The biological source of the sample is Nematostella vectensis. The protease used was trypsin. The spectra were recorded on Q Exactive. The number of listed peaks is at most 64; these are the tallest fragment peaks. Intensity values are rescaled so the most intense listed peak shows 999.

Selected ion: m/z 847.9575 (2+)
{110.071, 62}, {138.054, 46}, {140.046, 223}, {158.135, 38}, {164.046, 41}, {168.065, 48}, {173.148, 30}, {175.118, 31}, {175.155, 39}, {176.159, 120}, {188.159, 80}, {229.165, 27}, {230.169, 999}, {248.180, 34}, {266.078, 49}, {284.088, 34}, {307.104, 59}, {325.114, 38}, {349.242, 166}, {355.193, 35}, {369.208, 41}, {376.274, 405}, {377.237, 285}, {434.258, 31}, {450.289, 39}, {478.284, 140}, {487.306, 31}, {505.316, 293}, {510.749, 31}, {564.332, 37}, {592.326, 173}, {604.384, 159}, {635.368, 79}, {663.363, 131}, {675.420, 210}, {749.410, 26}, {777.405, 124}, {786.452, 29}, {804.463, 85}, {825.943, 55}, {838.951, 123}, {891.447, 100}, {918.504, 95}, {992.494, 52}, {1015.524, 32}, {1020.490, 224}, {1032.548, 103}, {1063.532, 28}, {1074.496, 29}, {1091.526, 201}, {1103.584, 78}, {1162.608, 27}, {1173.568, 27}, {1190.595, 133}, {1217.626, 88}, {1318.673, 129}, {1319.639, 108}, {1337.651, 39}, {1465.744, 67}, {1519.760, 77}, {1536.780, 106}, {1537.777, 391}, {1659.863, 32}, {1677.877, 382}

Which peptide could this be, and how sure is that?
[TMT6plex]-FTNANNEAVEK[TMT6plex]
Confidence in the match: very high, 99%

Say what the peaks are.
376.274 = y1+ +K[TMT6plex]; 505.316 = y2+ +E; 604.384 = y3+ +V; 675.420 = y4+ +A; 804.463 = y5+ +E; 918.504 = y6+ +N; 1032.548 = y7+ +N; 1103.584 = y8+ +A; 1217.626 = y9+ +N; 1318.673 = y10+ +T; 377.237 = b1+ +[TMT6plex]-F; 478.284 = b2+ +T; 592.326 = b3+ +N; 663.363 = b4+ +A; 777.405 = b5+ +N; 891.447 = b6+ +N; 1020.490 = b7+ +E; 1091.526 = b8+ +A; 1190.595 = b9+ +V; 1319.639 = b10+ +E; 487.306 = y2-H2O+; 786.452 = y5-H2O+; 1015.524 = y7-NH3+; 1074.496 = b8-NH3+; 1173.568 = b9-NH3+; 349.242 = a1+; 450.289 = a2+; 564.332 = a3+; 635.368 = a4+; 749.410 = a5+; 992.494 = a7+; 1063.532 = a8+; 838.951 = precursor-H2O++; 230.169 = cleaved tag